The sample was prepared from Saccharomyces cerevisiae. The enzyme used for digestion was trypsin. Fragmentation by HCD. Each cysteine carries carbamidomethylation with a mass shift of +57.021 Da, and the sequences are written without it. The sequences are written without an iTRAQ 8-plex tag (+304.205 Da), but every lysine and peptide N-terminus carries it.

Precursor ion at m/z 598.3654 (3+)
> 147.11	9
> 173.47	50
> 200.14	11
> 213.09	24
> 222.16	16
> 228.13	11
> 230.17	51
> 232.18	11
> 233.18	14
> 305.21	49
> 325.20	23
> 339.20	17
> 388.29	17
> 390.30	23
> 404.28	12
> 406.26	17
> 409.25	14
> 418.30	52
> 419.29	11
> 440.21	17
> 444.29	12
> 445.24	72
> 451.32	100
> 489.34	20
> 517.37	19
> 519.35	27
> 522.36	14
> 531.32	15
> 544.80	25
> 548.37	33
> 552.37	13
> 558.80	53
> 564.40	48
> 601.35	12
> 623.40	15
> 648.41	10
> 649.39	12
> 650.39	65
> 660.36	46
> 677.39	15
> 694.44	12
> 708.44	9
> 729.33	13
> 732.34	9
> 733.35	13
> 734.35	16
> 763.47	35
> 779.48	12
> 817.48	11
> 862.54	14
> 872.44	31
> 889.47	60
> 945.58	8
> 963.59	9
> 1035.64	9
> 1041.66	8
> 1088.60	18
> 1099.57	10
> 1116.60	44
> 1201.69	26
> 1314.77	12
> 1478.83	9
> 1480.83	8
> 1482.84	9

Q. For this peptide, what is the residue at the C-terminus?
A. It is lysine (K).

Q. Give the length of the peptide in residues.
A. 10 residues in total.

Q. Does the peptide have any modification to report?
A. No, there is none to report.

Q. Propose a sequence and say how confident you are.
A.
1. RSEPDLNILK (confident)

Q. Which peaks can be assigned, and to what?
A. 305.21 cleaved tag, 339.20 b3(2+), 440.21 internal PDLN, 445.24 b5(2+), 451.32 y1, 531.32 b2-NH3, 558.80 b7(2+), 564.40 y2, 649.39 a3, 660.36 b3-NH3, 677.39 b3, 872.44 b5-NH3, 889.47 b5, 1088.60 a7, 1099.57 b7-NH3, 1116.60 b7, 1314.77 y9-H2O

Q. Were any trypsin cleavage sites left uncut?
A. Missed sites: 1, after R1.

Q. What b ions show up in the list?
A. b3, b5 and b7.